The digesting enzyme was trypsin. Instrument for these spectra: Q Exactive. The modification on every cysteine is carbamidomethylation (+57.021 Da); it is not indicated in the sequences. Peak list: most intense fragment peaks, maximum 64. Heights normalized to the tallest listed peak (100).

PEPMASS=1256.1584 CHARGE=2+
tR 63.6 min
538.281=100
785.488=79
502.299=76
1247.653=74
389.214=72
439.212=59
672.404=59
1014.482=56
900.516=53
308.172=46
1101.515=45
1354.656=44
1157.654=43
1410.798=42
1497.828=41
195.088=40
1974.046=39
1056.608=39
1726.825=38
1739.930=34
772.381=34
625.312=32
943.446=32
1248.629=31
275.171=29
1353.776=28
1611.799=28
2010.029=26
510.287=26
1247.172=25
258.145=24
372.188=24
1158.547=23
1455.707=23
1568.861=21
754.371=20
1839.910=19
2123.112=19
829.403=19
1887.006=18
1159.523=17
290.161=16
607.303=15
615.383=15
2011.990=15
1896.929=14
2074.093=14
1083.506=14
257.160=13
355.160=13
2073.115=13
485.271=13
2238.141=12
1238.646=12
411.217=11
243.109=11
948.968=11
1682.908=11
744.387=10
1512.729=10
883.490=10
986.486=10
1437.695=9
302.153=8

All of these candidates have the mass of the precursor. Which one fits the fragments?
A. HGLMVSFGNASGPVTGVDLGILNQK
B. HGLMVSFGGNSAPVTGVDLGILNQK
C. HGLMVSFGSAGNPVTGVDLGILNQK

It's A: HGLMVSFGNASGPVTGVDLGILNQK. Tally of matched b and y ions: 39 for A, 33 for B and 33 for C.

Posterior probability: 95%
Peak assignments: {"195.088": "b2", "243.109": "int(NQ)", "257.160": "y2-H2O", "258.145": "y2-NH3", "275.171": "y2", "290.161": "b3-H2O", "302.153": "int(GLM)", "308.172": "b3", "372.188": "y3-NH3", "389.214": "y3", "411.217": "a4", "439.212": "b4", "485.271": "y4-NH3", "502.299": "y4", "510.287": "a5", "538.281": "b5", "607.303": "b6-H2O", "615.383": "y5", "625.312": "b6", "672.404": "y6", "744.387": "a7", "754.371": "b7-H2O", "772.381": "b7", "785.488": "y7", "829.403": "b8", "883.490": "y8-NH3", "900.516": "y8", "943.446": "b9", "948.968": "b20++", "986.486": "a10", "1014.482": "b10", "1056.608": "y10", "1083.506": "b11-H2O", "1101.515": "b11", "1157.654": "y11", "1158.547": "b12", "1247.653": "precursor-NH3++", "1353.776": "y13", "1354.656": "b14", "1410.798": "y14", "1437.695": "b15-H2O", "1455.707": "b15", "1497.828": "y15", "1512.729": "b16", "1568.861": "y16", "1611.799": "b17", "1682.908": "y17", "1726.825": "b18", "1739.930": "y18", "1839.910": "b19", "1887.006": "y19", "1896.929": "b20", "1974.046": "y20", "2010.029": "b21", "2073.115": "y21", "2074.093": "y21 13C", "2123.112": "b22"}